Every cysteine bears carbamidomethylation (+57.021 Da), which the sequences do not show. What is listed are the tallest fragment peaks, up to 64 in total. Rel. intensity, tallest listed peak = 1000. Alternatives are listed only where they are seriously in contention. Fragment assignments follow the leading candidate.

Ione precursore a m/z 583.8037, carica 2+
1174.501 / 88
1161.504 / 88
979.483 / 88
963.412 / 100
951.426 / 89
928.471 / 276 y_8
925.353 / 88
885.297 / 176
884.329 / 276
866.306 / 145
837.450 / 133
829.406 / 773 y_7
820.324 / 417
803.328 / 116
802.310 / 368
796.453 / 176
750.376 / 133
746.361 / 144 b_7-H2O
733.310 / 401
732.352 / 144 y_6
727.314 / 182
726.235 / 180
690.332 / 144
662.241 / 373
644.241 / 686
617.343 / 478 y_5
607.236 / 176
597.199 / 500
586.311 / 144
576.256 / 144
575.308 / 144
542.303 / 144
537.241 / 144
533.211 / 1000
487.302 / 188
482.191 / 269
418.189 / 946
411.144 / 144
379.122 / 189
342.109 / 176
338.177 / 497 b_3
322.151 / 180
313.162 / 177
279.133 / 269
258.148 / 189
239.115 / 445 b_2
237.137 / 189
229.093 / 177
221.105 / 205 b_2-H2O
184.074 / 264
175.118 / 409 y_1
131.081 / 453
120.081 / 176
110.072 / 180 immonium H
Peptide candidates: {"THVPDTINNR": "secure"}
PTMs: none
Molecular formula: C48H79N17O17
Calculated mass: 1165.5840 Da
Matched intensity: 25%
Bond coverage: 5 of 9
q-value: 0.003
Protein match: EF-hand calcium-binding domain-containing protein 5 (Efcab5, A0JP43)
Position in protein: 59-68
Measured neutral mass: 1165.593 Da
Order not fixed by the main ion series: T1-H2, T6-N9

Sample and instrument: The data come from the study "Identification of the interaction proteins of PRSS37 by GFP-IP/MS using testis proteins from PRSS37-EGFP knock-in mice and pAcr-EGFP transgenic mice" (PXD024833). This one is from Mus musculus. Testis lysates immunoprecipitated with anti-GFP mAb magnetic beads; SDS elution, TCA precipitation, reduction/alkylation, trypsin digestion; nanoLC C18 90 min gradient on TripleTOF 5600, IDA mode. Experimental condition: material: testis; genotype: PRSS37-EGFP knock-in heterozygous; extract: anti-GFP immunoprecipitation. The proteins underwent trypsin digestion. Acquired on TripleTOF 5600.